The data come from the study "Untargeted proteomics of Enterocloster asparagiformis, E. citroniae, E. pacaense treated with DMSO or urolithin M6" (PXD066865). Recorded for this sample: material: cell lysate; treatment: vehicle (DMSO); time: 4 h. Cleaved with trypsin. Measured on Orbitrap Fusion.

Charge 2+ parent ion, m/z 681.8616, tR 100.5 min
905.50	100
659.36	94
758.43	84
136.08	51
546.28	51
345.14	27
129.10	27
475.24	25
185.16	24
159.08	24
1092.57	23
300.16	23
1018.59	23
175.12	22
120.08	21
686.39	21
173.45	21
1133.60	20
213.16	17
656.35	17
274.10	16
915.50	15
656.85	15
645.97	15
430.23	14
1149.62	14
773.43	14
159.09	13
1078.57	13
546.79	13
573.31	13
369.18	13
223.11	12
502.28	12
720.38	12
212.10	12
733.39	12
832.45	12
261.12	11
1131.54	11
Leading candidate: ASADLFVLAYHR (firm, 99%)
PTMs: none
Theoretical neutral mass: 1361.7092 Da
Precursor mass error: -0.4 ppm
Explained intensity: 65%
Neutral mass: 1361.709 Da
Peaks accounted for: 120.08 [imm F]; 136.08 [imm Y]; 159.08 [b2]; 175.12 [y1]; 185.16 [int. VL-CO]; 212.10 [b3-H2O]; 213.16 [int. VL]; 274.10 [int. SAD]; 300.16 [int. ADL]; 345.14 [b4]; 475.24 [y3]; 546.28 [y4]; 659.36 [y5]; 758.43 [y6]; 905.50 [y7]; 1018.59 [y8]; 1133.60 [y9]